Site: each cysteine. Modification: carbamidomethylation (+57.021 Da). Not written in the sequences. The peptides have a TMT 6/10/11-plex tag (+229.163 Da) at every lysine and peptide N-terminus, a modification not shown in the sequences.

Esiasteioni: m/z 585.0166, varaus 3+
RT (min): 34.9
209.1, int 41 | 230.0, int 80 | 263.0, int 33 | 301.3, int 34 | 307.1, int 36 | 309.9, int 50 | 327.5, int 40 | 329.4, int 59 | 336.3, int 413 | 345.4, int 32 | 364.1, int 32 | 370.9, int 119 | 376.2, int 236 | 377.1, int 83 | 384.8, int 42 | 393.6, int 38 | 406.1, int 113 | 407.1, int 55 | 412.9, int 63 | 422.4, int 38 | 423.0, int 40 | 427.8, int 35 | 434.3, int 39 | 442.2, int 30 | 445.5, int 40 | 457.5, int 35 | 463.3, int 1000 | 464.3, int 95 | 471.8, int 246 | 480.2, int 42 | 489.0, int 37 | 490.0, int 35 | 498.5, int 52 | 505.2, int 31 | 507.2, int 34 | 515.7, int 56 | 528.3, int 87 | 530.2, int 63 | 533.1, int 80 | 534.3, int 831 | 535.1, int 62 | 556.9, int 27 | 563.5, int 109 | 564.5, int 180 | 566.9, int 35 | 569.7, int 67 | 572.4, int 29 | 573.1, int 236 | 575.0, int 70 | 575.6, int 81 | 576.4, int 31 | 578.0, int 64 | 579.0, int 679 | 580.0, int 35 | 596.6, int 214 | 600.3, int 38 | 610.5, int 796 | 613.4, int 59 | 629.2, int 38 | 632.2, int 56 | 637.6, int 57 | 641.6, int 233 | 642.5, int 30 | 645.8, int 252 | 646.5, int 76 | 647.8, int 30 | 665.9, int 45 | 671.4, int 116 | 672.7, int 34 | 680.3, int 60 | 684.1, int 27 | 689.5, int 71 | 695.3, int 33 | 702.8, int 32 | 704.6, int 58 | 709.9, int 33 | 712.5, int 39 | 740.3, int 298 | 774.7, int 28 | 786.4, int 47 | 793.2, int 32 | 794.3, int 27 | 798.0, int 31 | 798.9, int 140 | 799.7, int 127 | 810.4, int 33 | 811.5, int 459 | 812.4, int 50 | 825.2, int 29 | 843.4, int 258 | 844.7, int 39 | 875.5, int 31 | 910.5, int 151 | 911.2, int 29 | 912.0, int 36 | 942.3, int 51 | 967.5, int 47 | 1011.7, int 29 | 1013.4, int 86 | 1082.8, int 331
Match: VQALVAVGDHASK (99%)
Modified residues: only the fixed ones
Monoisotopic mass: 1752.0300 Da
Explained intensity: 59%
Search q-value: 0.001
Neutral mass: 1752.028 Da
Stretches of unproven order: V1-A3, L4-V5
Annotation:
* 336.3 = y4(2+)
* 370.9 = b5(2+)
* 376.2 = y1
* 377.1 = y1 isotope
* 406.1 = b6(2+)
* 463.3 = y2
* 464.3 = y2 isotope
* 471.8 = y7(2+)
* 507.2 = y8(2+)
* 528.3 = b3
* 534.3 = y3
* 579.0 = p-H2O(3+)
* 610.5 = b10(2+)
* 645.8 = b11(2+)
* 671.4 = y4
* 740.3 = b5
* 786.4 = y5
* 811.5 = b6
* 812.4 = b6 isotope
* 843.4 = y6
* 910.5 = b7
* 967.5 = b8
* 1013.4 = y8

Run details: Organisms in this study: Homo sapiens and Mus musculus. Sorted reticulocytes lysed in urea, reduced/alkylated, chloroform-methanol precipitated, Trypsin/LysC digested, TMT labeled, pooled, basic pH reversed-phase fractionated (12 fractions), nanoLC on Accucore C18, Orbitrap Lumos/Ascend with FAIMS in SPS-MS3 mode. Recorded for this sample: material: sorted blood reticulocytes; method: TMT multiplexed, SPS-MS3 with FAIMS; fraction: BPRP fraction 01. Proteolytic enzyme: trypsin. Fragmentation by CID. The fragment scans are low resolution (about ±0.5 m/z).